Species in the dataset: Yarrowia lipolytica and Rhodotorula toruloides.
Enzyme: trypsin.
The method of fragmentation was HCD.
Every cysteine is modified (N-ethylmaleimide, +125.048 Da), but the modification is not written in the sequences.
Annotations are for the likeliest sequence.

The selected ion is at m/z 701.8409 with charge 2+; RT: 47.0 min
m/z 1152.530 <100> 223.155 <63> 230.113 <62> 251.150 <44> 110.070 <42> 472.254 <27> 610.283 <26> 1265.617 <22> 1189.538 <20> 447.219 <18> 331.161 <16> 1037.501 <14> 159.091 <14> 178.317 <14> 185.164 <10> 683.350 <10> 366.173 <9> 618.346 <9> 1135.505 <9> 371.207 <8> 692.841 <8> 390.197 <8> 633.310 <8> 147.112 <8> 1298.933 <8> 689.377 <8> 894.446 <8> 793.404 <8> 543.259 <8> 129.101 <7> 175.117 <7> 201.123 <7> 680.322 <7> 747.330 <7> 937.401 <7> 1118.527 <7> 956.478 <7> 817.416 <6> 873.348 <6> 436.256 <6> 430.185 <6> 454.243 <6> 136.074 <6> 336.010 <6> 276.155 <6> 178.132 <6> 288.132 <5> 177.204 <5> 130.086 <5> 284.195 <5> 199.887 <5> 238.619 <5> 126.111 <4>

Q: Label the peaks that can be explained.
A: imm. H (110.070), y1-H2O (129.101), y1-NH3 (130.086), imm. Y (136.074), y1 (147.112), imm. W (159.091), a2 (223.155), b2 (251.150), y2 (276.155), b3 (366.173), int(AWI) (371.207), y3 (390.197), y4 (447.219), y5 (610.283), y11^2 (633.310), b6 (680.322), parent-H2O^2 (692.841), b7 (793.404), y9 (1037.501), y10-NH3 (1135.505), y10 (1152.530), y11 (1265.617)

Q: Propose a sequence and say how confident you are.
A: HIDGAWIYGNEK - 0.99

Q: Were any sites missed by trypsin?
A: The peptide contains none.

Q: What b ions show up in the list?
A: b2, b3, b6 and b7.

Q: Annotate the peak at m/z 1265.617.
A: The peak at m/z 1265.617 is the ion y11, which here means the last 11 residues (IDGAWIYGNEK), charge 1+.